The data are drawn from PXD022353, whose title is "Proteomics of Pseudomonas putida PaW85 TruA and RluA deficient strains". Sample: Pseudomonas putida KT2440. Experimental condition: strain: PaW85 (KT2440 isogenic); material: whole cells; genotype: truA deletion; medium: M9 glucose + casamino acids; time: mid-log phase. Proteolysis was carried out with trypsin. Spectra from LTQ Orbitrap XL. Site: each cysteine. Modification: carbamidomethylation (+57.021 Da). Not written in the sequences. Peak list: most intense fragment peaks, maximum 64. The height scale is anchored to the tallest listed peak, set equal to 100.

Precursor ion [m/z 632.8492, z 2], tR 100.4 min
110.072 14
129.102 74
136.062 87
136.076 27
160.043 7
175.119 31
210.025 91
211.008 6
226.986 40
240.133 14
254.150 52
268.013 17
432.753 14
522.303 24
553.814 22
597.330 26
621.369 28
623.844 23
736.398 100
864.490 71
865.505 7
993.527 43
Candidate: ASLEKDVALYR, 99%
Mods: none; Precursor mass error: +1.2 ppm; Bonds covered: 8 of 10; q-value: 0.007; Measured neutral mass: 1263.684 Da; Order taken from the database: A8-Y10
Matched peaks:
- immonium Y, 136.076
- y1, 175.119
- b3-H2O, 254.150
- y7++, 432.753
- y4, 522.303
- y9++, 553.814
- y10++, 597.330
- y5, 621.369
- prec-H2O++, 623.844
- y6, 736.398
- y7, 864.490
- y8, 993.527